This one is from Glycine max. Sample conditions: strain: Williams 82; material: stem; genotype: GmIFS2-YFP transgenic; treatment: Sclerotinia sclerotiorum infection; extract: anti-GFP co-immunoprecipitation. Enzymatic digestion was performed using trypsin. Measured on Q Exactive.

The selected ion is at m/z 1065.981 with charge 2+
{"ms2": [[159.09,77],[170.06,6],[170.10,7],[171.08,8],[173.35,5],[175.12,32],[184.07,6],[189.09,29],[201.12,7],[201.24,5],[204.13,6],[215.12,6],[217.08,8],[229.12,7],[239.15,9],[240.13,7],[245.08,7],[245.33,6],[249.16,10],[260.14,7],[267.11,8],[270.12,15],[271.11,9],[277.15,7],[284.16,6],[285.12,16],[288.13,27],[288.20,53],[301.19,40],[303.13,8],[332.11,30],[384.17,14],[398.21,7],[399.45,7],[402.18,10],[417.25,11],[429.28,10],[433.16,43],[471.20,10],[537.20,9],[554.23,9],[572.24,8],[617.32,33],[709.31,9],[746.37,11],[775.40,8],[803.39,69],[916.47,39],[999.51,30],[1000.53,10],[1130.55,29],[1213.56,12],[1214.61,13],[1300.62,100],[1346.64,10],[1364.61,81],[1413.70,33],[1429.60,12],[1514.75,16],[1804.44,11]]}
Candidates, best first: {"WTNSTISM[+15.9949]M[+15.9949]MLGEAEEIR": "weak", "WTNSTISM[+15.9949]MM[+15.9949]LGEAEEIR": "very weak", "WTNSTISMM[+15.9949]M[+15.9949]LGEAEEIR": "very weak"}
Matched peaks (top candidate): {"1364.61": "y(12)-CH4SO", "159.09": "imm. W", "803.39": "y(7)", "288.20": "y(2)", "916.47": "y(8)", "617.32": "y(5)", "175.12": "y(1)", "1130.55": "y(10)-CH4SO", "288.13": "b(2)", "285.12": "internal-TNS-H2O", "270.12": "b(2)-H2O", "384.17": "b(3)-H2O", "746.37": "y(6)", "417.25": "y(3)", "402.18": "b(3)", "471.20": "b(4)-H2O", "303.13": "internal-TNS", "572.24": "b(5)-H2O", "260.14": "a(2)"}